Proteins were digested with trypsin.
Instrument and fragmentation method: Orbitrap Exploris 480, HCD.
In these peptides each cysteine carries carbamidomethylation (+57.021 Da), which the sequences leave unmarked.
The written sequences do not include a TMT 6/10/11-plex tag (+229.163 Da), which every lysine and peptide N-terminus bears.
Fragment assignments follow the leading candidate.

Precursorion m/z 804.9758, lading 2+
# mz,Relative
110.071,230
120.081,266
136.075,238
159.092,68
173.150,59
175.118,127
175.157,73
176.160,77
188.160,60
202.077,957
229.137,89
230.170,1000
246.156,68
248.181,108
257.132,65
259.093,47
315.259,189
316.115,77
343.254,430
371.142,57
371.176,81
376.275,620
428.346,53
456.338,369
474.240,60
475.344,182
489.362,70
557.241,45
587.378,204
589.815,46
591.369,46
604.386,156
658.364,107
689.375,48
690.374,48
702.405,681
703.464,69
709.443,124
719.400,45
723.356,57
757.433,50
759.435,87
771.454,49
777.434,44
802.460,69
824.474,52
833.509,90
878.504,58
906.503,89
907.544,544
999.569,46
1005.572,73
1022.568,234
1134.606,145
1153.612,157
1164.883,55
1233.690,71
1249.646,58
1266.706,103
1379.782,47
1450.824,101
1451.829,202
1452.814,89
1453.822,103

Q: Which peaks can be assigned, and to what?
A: 376.275 y_1 +K | 475.344 y_2 +V | 604.386 y_3 +E | 907.544 y_6 +GFV | 1022.568 y_7 +D | 1153.612 y_8 +M | 1266.706 y_9 +L | 343.254 b_1 +L | 456.338 b_2 +L | 587.378 b_3 +M | 702.405 b_4 +D | 906.503 b_6 +GF | 1005.572 b_7 +V | 1134.606 b_8 +E | 315.259 a_1 | 428.346 a_2 | 878.504 a_6 | 120.081 imm(F) | 230.170 tag ion

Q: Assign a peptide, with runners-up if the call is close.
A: LLMDGFVEVK (confidence 0.99)

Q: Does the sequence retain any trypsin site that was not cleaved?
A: There are none.